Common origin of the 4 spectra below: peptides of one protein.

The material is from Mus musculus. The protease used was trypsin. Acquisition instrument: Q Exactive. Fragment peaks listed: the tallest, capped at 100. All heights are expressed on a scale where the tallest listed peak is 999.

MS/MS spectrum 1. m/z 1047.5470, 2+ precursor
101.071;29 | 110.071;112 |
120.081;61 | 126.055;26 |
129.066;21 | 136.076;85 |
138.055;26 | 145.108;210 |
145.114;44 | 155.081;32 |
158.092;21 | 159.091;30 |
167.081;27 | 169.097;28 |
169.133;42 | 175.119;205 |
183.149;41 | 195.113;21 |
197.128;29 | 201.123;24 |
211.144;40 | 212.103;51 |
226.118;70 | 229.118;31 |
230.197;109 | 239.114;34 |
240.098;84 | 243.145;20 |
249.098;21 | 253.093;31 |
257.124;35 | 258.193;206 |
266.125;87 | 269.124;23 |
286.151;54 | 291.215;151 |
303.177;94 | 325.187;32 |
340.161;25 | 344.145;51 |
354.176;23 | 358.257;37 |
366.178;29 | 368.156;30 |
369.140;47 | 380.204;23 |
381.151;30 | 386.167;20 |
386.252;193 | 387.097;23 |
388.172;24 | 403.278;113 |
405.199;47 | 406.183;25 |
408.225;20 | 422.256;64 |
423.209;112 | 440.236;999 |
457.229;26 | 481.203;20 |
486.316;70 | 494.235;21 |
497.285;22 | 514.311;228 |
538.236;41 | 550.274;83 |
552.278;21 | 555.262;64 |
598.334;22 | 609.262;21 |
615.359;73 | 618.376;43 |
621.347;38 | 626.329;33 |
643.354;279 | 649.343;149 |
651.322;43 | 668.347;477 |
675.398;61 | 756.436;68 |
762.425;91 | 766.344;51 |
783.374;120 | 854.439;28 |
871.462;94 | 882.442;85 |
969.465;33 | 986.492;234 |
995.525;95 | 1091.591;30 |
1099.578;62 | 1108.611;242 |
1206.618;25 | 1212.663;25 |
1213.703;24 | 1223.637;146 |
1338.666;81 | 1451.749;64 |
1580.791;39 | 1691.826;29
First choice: (itraq4)-LQQELDDLLVDLDHQR [near certain]
Peak identities:
imm Q	101.071
imm H	110.071
cleaved tag	145.108
y1-NH3+	158.092
y1+	175.119
int LD-CO	201.123
int LD	229.118
a1+	230.197
int DH	253.093
int QQ	257.124
b1+	258.193
int HQ	266.125
y2-NH3+	286.151
y2+	303.177
int LDD	344.145
a2+	358.257
int LDH	366.178
int QQE-H2O	368.156
int DHQ	381.151
int QQE	386.167
b2+	386.252
y3-NH3+	423.209
y3+	440.236
int LDDL	457.229
int DLDH	481.203
a3+	486.316
int LDHQ	494.235
b3-NH3+	497.285
b3+	514.311
y4-NH3+	538.236
y4+	555.262
a4+	615.359
b4-NH3+	626.329
b4+	643.354
y5-NH3+	651.322
y5+	668.347
b5+	756.436
y6-NH3+	766.344
y6+	783.374
b6-NH3+	854.439
b6+	871.462
y7+	882.442
b7-NH3+	969.465
b7+	986.492
y8+	995.525
y9-NH3+	1091.591
b8+	1099.578
y9+	1108.611
y10-NH3+	1206.618
b9+	1212.663
y10+	1223.637
y11+	1338.666
y12+	1451.749
y13+	1580.791
y14-NH3+	1691.826

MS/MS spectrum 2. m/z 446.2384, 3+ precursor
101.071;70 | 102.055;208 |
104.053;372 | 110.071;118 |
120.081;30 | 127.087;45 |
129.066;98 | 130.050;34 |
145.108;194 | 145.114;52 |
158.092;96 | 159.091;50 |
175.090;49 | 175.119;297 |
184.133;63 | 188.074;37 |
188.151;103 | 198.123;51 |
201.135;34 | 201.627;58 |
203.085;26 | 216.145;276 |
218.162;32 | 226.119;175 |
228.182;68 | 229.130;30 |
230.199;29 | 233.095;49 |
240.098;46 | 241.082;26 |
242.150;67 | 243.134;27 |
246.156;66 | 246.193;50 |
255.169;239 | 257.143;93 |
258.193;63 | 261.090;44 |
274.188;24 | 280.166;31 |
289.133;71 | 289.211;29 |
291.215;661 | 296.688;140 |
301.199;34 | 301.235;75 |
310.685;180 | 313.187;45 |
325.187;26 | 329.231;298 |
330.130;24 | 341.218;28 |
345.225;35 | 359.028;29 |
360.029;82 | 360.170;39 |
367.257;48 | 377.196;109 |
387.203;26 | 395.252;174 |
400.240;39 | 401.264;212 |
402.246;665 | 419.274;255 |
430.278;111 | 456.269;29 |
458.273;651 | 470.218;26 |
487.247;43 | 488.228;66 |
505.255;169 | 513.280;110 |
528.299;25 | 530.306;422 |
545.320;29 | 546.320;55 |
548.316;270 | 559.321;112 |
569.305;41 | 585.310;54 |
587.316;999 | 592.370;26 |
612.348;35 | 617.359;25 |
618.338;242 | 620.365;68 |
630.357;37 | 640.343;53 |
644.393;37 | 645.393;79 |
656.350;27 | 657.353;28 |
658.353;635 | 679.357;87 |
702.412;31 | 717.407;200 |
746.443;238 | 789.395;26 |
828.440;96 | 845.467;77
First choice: (itraq4)-ALEEAMEQK(itraq4) [near certain]
Peak identities:
imm Q	101.071
imm E	102.055
imm M	104.053
cleaved tag	145.108
int AM-CO	175.090
a1+	188.151
y2-NH3++	201.627
int AM	203.085
b1+	216.145
int ME-CO	233.095
int LE	243.134
int ME	261.090
y1-NH3+	274.188
y1+	291.215
a2+	301.235
b2+	329.231
int EEA	330.130
y2-H2O+	401.264
y2-NH3+	402.246
y2+	419.274
a3+	430.278
b3+	458.273
y3-H2O+	530.306
y3+	548.316
a4+	559.321
b4-H2O+	569.305
b4+	587.316
a5+	630.357
b5-H2O+	640.343
b5+	658.353
y4+	679.357
b6+	789.395

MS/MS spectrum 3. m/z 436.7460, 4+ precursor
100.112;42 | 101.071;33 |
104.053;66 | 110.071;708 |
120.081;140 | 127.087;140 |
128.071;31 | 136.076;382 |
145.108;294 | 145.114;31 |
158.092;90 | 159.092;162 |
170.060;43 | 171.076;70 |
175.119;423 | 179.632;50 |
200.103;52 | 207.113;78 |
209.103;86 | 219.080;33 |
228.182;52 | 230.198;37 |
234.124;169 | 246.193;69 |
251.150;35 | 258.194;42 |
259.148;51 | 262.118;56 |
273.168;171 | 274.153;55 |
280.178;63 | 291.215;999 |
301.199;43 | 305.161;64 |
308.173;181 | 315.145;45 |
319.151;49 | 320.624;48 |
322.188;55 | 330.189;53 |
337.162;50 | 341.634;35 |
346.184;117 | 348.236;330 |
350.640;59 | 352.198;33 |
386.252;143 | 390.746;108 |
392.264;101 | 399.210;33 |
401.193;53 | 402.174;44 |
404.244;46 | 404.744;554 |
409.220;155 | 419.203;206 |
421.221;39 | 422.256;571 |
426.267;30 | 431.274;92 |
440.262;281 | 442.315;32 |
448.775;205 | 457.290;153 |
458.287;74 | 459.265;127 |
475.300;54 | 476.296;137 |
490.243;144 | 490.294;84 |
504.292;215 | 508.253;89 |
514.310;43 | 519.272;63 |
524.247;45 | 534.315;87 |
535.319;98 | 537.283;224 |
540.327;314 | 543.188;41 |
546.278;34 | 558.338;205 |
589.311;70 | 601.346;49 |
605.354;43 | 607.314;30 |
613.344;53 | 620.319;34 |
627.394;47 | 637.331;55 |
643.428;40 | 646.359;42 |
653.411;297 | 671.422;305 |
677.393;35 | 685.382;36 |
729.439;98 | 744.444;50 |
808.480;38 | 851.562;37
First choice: (itraq4)-QIATLHAQVTDMK(itraq4) [near certain]
Peak identities:
imm Q	101.071
imm M	104.053
imm H	110.071
cleaved tag	145.108
int AQ	200.103
int HA	209.103
int LH	251.150
b1+	273.168
y1+	291.215
int LHA	322.188
int HAQ	337.162
int TLH	352.198
b2+	386.252
y2-H2O+	404.244
b6++	404.744
y2+	422.256
b7++	440.262
b3+	457.290
b8++	504.292
y3-H2O+	519.272
y3+	537.283
b4-H2O+	540.327
b4+	558.338
y4-H2O+	620.319
a5+	643.428
b5-H2O+	653.411
b5+	671.422
b6+	808.480

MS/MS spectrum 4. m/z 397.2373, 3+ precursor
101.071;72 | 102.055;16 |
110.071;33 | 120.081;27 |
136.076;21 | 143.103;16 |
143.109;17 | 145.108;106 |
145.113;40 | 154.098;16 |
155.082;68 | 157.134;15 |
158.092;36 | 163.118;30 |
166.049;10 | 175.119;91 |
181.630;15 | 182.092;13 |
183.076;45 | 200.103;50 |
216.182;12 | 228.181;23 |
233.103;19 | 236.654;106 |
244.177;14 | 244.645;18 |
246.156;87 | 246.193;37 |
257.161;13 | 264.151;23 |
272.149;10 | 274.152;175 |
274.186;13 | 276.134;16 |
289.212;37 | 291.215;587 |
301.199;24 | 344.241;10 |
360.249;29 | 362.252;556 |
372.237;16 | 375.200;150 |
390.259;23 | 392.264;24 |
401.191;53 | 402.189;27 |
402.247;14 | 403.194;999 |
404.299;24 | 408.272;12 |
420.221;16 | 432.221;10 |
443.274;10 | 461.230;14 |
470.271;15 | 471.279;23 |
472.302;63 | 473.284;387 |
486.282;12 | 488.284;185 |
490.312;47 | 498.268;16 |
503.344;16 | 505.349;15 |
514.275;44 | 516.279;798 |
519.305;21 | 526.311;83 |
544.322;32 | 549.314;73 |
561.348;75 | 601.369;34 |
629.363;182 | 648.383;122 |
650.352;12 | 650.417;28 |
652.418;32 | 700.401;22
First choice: (itraq4)-EEILAQAK(itraq4) [near certain]
Peak identities:
imm Q	101.071
imm E	102.055
cleaved tag	145.108
y2++	181.630
int AQ	200.103
a1+	246.156
b1+	274.152
y1-NH3+	274.186
y1+	291.215
y2-H2O+	344.241
y2+	362.252
a2+	375.200
b2+	403.194
y3-H2O+	472.302
y3-NH3+	473.284
a3+	488.284
y3+	490.312
b3-H2O+	498.268
b3+	516.279
y4-NH3+	544.322
y4+	561.348
a4+	601.369
b4+	629.363
b5+	700.401

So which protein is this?
Myosin-9 (Myh9, Q8VDD5).